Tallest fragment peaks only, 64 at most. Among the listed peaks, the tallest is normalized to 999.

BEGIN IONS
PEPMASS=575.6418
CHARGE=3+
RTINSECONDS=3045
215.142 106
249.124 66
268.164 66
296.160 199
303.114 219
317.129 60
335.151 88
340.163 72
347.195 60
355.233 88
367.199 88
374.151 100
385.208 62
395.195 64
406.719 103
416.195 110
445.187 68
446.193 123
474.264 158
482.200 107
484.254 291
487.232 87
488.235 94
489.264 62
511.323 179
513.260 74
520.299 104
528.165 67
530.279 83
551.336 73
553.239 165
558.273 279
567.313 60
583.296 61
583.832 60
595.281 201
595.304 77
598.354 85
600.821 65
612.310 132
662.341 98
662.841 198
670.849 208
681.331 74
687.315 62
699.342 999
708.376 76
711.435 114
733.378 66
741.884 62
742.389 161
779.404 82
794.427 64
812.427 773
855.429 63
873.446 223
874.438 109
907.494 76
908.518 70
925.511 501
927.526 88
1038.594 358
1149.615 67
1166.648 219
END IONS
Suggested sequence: ELAAC[Propionamide]QLLISQHEAK
Probability correct: 99%
Not ruled out: none
Theoretical neutral mass: 1723.8927 Da
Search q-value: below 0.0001
Protein match: Kinesin heavy chain isoform 5C (KIF5C, O60282)
Species: Homo sapiens
Precursor neutral mass: 1723.904 Da
Residues the ladder does not order: E1-L2, E13-K15
Fragment annotation:
215.142 → a2
296.160 → b3-H2O
303.114 → internal C[Propionamide]Q
317.129 → internal AAC[Propionamide]
347.195 → y3
355.233 → internal QLL
367.199 → b4-H2O
374.151 → internal AC[Propionamide]Q
385.208 → b4
406.719 → y7 2+
416.195 → internal C[Propionamide]QL
445.187 → internal AAC[Propionamide]Q
482.200 → internal SQHE
484.254 → y4
487.232 → internal AC[Propionamide]QL
583.832 → y10 2+
595.281 → y5-NH3
612.310 → y5
662.341 → y11-NH3 2+
670.849 → y11 2+
681.331 → y6-H2O
687.315 → b6
699.342 → y6
733.378 → y13-NH3 2+
741.884 → y13 2+
794.427 → y7-H2O
812.427 → y7
907.494 → y8-H2O
925.511 → y8
1038.594 → y9
1149.615 → y10-NH3
1166.648 → y10

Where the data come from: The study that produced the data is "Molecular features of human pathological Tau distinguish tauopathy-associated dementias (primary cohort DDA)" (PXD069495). Sampled organism(s): Homo sapiens. Sample details: material: cerebral cortex; clinical group: chronic traumatic encephalopathy; extract: sarkosyl-insoluble fraction. The digest was prepared with trypsin. The instrument in this experiment was timsTOF Pro.